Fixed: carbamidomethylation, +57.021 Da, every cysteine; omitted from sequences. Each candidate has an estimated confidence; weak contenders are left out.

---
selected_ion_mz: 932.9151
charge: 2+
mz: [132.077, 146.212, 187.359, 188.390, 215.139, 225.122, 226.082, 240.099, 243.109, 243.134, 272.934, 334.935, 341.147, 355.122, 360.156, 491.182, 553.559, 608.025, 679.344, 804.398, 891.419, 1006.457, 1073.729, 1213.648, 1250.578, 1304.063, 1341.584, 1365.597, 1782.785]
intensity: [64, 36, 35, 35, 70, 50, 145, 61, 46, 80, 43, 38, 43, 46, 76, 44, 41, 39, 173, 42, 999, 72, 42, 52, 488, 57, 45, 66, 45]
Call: ELEQDPFDPDEFVER - 0.90
Modifications: none; Formula: C82H117N19O31; Precursor error: -0.3 ppm; Measured neutral mass: 1863.816 Da
What each peak is: {"a2+": 215.139, "b2-H2O+": 225.122, "b2+": 243.134, "int QDP": 341.147, "int DPF": 360.156, "y5+": 679.344, "y7+": 891.419, "y8+": 1006.457, "y10+": 1250.578, "y11+": 1365.597}

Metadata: Species in the dataset: Spodoptera frugiperda and Trichoplusia ni. Sample details: strain: High Five; material: cells; extract: tryptic peptides, high pH reversed-phase prefractionated; method: MaxQuant Andromeda peak list, HCD FTMS. Enzyme: trypsin. Note that fragments of known charge are reported as if singly charged.